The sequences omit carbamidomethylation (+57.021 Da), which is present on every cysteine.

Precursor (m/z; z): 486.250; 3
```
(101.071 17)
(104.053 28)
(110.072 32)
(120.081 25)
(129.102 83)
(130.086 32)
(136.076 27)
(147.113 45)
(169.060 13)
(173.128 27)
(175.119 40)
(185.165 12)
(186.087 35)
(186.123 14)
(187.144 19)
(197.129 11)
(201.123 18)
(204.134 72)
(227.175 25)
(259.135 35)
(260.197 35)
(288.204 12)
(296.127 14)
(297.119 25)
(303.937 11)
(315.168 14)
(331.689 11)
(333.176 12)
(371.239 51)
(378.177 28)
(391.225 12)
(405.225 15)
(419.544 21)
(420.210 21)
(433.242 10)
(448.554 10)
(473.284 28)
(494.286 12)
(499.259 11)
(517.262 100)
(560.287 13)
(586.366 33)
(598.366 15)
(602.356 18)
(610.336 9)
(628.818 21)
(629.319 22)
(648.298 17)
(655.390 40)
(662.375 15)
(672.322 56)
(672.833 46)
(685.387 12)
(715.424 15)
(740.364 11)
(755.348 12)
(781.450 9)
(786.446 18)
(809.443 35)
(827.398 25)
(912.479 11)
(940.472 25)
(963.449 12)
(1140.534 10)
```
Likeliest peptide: LSHRPAFMPSEGK (confidence 99%)
Calculated monoisotopic mass: 1455.7293 Da; Cleavages seen: 11 of 12; Organism: Mus musculus; Observed mass: 1455.728 Da; Order taken from the database: P5-A6
Ion assignments: immonium M (104.053) | immonium H (110.072) | immonium F (120.081) | y1-H2O (129.102) | y1-NH3 (130.086) | y1 (147.113) | a2 (173.128) | y2-H2O (186.123) | b2 (201.123) | y2 (204.134) | y5^2 (259.135) | y3-H2O (315.168) | b6^2 (331.689) | y3 (333.176) | b7^2 (405.225) | y11^3 (419.544) | y4 (420.210) | y12^3 (448.554) | b4 (494.286) | y5-H2O (499.259) | y5 (517.262) | y10^2 (560.287) | y11^2 (628.818) | y11^2+i (629.319) | y6 (648.298) | b6 (662.375) | y12^2 (672.322) | a7 (781.450) | b7 (809.443) | b8 (940.472) | y9 (963.449)

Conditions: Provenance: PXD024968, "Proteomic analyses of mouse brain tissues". In terms of species, the sample is from Mus musculus. Protease: trypsin. Mass spectrometer Q Exactive HF, fragmentation HCD.